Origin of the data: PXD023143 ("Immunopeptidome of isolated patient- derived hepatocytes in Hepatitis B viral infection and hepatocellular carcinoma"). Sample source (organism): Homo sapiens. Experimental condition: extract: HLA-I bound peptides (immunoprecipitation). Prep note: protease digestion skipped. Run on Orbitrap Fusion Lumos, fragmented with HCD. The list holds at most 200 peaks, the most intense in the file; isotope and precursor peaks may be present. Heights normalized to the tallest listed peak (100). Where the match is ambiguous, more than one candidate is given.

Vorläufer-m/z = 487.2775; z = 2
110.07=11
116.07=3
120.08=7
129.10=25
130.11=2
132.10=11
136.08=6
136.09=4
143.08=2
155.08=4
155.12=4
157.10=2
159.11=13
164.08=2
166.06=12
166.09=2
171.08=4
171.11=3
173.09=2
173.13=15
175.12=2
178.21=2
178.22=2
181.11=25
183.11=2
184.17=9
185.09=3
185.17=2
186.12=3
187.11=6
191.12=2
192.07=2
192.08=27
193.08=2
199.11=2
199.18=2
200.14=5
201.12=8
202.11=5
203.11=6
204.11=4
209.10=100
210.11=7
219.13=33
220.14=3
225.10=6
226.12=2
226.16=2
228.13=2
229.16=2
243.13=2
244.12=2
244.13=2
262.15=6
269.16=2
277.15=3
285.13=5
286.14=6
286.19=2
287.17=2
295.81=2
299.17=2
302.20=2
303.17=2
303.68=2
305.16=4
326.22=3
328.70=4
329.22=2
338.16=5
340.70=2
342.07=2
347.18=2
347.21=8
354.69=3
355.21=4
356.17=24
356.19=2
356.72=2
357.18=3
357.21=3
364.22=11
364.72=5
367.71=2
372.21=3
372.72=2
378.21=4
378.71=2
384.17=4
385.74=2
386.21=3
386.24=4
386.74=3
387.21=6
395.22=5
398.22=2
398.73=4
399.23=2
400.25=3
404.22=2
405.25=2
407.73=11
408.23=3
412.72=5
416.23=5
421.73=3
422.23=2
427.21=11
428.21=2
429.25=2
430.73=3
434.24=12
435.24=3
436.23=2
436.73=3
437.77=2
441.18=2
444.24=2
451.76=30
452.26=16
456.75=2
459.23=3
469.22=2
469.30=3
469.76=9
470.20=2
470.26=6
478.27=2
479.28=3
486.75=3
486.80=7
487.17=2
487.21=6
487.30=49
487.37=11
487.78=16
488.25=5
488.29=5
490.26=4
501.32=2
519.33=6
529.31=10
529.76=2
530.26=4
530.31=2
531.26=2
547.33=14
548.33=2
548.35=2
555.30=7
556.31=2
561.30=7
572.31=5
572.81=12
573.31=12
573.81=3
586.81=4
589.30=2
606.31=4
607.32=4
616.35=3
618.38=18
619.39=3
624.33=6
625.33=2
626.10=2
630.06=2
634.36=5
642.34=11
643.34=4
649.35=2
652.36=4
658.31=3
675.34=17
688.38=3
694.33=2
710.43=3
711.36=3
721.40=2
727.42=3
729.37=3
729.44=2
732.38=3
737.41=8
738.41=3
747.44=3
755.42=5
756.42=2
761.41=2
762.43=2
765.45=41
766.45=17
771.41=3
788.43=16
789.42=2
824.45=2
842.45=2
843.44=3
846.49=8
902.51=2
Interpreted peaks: 209.10 b2 | 765.45 y7 | 219.13 y2 | 451.76 y8²⁺ | 181.11 a2 | 356.17 b3 | 618.38 y6 | 766.45 y7 isotope | 452.26 y8²⁺ isotope | 434.24 int FAKS | 427.21 b4 | 642.34 b6 | 132.10 y1 | 110.07 Imm-H | 201.12 y2-H2O | 347.21 int FAK | 737.41 b7-H2O | 120.08 Imm-F | 555.30 b5 | 210.11 b2 isotope | 624.33 b6-H2O | 755.42 b7 | 285.13 int HF | 200.14 int AK | 412.72 b8-H2O²⁺ | 338.16 b3-H2O | 643.34 b6 isotope | 378.21 b7²⁺ | 747.44 y7-H2O | 220.14 y2 isotope | 619.39 y6 isotope | 400.25 int AKSI | 738.41 b7-H2O isotope | 357.18 b3 isotope | 421.73 b8²⁺ | 435.24 int FAKS isotope | 727.42 a7 | 842.45 b8 | 422.23 b8²⁺ isotope | 378.71 b7²⁺ isotope | 902.51 y8 | 478.27 precursor-H2O²⁺ | 287.17 int AKS | 824.45 b8-H2O | 556.31 b5 isotope | 329.22 int KSI | 428.21 b4 isotope | 625.33 b6-H2O isotope | 269.16 int AKS-H2O | 756.42 b7 isotope
Top hit: AHFAKSISL, probability 0.99
Theoretical neutral mass: 972.5393 Da
Share of listed intensity explained: 42%
Protein match: Ribosomal biogenesis factor (RBIS, Q8N0T1)
Residues: 62-70
Protein's organism: Homo sapiens
Precursor neutral mass: 972.540 Da